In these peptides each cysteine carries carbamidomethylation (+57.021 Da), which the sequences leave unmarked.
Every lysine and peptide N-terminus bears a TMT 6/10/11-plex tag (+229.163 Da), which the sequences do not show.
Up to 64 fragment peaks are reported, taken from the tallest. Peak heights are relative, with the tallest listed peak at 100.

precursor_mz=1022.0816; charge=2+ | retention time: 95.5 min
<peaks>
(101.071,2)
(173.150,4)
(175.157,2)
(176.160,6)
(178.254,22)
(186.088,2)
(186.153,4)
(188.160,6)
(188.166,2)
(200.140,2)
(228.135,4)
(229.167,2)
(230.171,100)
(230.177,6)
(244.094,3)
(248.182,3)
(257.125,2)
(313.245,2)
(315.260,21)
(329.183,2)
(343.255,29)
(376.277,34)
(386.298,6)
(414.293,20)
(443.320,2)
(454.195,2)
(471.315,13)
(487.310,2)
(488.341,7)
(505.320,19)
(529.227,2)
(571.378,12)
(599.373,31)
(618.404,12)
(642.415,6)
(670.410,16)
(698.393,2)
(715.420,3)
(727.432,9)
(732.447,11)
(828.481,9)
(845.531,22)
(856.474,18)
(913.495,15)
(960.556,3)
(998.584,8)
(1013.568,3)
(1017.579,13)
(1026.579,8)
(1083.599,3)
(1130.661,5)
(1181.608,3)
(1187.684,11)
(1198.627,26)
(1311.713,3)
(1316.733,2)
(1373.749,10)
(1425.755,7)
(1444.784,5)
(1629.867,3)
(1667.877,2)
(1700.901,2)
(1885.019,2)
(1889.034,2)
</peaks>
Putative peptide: LAGQAGEGLGDLNLEK, 99%
Modifications: only the fixed ones
Molecular formula: C83[13C]8H153N21[15N]2O29
Precursor mass error: +3.6 ppm
Share of listed intensity explained: 88%
Bonds covered: 15 of 15
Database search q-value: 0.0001
From protein: MazG family protein (Dhaf_0134, B8FZC0)
Residues: 451-466
Order not fixed by the main ion series: none
Fragment annotation: 230.17 -> cleaved tag, 376.28 -> y1, 599.37 -> b4, 343.26 -> b1, 1198.63 -> b11, 845.53 -> y5, 315.26 -> a1, 414.29 -> b2, 505.32 -> y2, 856.47 -> b7, 670.41 -> b5, 913.50 -> b8, 1017.58 -> y7, 471.32 -> b3, 618.40 -> y3, 571.38 -> a4, 732.45 -> y4, 1187.68 -> y9, 1373.75 -> y11, 828.48 -> a7, 727.43 -> b6, 998.58 -> a9, 1026.58 -> b9, 1425.76 -> b13, 386.30 -> a2, 642.42 -> a5, 1444.78 -> y12, 1130.66 -> y8, 228.14 -> int. LN, 1311.71 -> b12, 960.56 -> y6, 244.09 -> int. GEG, 1083.60 -> b10, 1013.57 -> precursor-17^2+, 1181.61 -> b11-17, 1629.87 -> y14, 715.42 -> y4-17, 1700.90 -> y15, 257.13 -> int. AGQ, 1316.73 -> y10, 487.31 -> y2-18, 443.32 -> a3, 1667.88 -> b15, 101.07 -> imm. Q, 200.14 -> int. LN-28, 186.09 -> int. GQ

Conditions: Taxonomy: Desulfitobacterium hafniense DCB-2. Experimental condition: strain: DCB-2; material: cells; extract: OFF-Gel peptide fraction; fraction: 01. Digestion: trypsin. Mass spectrometer: Orbitrap Fusion Lumos. Fragmentation method: HCD.